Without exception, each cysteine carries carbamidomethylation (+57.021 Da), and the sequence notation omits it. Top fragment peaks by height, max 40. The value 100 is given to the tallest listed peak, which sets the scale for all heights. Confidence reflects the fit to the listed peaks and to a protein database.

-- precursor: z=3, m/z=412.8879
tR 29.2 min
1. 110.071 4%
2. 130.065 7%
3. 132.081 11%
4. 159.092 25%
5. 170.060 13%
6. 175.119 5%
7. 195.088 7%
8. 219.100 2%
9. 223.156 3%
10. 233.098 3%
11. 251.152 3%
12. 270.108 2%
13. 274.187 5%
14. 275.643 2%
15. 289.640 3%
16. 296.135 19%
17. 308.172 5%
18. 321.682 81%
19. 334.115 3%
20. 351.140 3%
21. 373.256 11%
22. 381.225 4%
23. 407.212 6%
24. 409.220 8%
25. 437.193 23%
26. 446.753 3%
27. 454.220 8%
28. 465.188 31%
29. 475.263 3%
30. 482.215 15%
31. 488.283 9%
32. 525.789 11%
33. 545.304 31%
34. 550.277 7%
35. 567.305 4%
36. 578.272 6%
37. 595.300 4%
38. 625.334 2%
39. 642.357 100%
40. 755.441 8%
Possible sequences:
#1 WTGHIPGDVVR | 99%
Mods: none
Calculated mass: 1235.6411 Da
Error: +0.6 ppm
Explained intensity: 77%
Precursor neutral mass: 1235.642 Da
What each peak is: H immonium 110.071; W immonium 159.092; y1 175.119; GH internal 195.088; HI-CO internal 223.156; HI internal 251.152; PGD internal 270.108; y2 274.187; TGH internal 296.135; GHI internal 308.172; y6^2 321.682; y3 373.256; precursor-NH3^3 407.212; TGHI internal 409.220; y8^2 446.753; a4 454.220; y9^2 475.263; b4 482.215; y4 488.283; y10^2 525.789; y5 545.304; a5 567.305; b5 595.300; y6-NH3 625.334; y6 642.357; y7 755.441

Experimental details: Recorded for this sample: run type: standard. The experiment used HCD for fragmentation. Source: synthetic peptides.